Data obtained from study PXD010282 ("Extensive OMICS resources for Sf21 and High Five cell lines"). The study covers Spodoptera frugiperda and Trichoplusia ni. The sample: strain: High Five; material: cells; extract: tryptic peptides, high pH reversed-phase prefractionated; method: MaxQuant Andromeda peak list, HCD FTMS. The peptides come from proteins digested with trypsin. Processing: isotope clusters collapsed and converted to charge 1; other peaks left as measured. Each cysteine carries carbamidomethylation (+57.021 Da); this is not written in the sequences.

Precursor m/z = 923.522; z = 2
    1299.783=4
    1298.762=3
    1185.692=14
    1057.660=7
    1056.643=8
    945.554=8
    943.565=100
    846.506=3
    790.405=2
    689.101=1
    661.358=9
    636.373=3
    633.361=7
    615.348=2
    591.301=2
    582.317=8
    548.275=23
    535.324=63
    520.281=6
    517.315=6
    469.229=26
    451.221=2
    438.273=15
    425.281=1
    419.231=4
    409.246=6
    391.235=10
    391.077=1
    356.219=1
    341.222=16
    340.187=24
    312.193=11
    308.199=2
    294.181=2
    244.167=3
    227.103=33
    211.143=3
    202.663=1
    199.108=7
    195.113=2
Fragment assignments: y2 244.167; y3 341.222; y4 438.273; y5 535.324; y6 636.373; y8 846.506; y9 943.565; y10 1056.643; y11 1185.692; y12 1298.762; b4 419.231; b5 548.275; b6 661.358; b7 790.405; a3 294.181; a4 391.235; a5 520.281; a6 633.361; PP internal 195.113; TP internal 199.108; PL internal 211.143; PE internal 227.103; PLP internal 308.199; PIT internal 312.193; LPE internal 340.187; IEL internal 356.219; PPIT internal 409.246; PEIE internal 469.229; PEIEL internal 582.317
First choice: (pyro)-QPLPEIELPPITPPPPK - 98%
Modified residues: cyclisation to pyroglutamate on the N-terminus; Elemental formula: C89H140N18O24; Calculated monoisotopic mass: 1845.0288 Da; Share of listed intensity explained: 92%; From protein: phosphatidate phosphatase (LOC113496963, A0A7E5VVL8); Protein positions: 966-982; Protein's organism: Trichoplusia ni; Precursor neutral mass: 1845.029 Da; Stretches of unproven order: Q1-P4, P10-I11, P16-K17